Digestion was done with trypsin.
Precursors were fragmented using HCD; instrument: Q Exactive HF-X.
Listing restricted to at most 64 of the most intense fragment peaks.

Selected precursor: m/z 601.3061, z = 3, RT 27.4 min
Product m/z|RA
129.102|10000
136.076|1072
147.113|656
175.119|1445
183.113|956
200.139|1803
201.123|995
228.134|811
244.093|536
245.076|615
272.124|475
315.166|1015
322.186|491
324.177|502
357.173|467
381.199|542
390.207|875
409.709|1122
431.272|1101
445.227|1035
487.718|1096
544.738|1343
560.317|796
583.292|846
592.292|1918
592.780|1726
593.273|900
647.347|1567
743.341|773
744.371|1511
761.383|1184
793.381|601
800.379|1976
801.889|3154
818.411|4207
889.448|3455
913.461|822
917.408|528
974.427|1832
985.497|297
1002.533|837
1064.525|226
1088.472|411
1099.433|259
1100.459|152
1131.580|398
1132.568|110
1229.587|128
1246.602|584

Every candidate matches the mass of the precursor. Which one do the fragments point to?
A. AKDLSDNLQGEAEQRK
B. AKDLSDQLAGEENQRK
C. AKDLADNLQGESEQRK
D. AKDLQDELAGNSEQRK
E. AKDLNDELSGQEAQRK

D: AKDLQDELAGNSEQRK.

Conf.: 99%
Labelled peaks: 147.11 (y1); 431.27 (y3); 560.32 (y4); 647.35 (y5); 324.18 (y5++); 761.38 (y6); 381.20 (y6++); 818.41 (y7); 409.71 (y7++); 889.45 (y8); 445.23 (y8++); 1002.53 (y9); 1131.58 (y10); 1246.60 (y11); 744.37 (y13++); 801.89 (y14++); 200.14 (b2); 315.17 (b3); 800.38 (b7); 913.46 (b8); 129.10 (y1-H2O); 985.50 (y9-NH3); 793.38 (y14-NH3++); 183.11 (b2-NH3); 244.09 (internal QD); 245.08 (internal DE)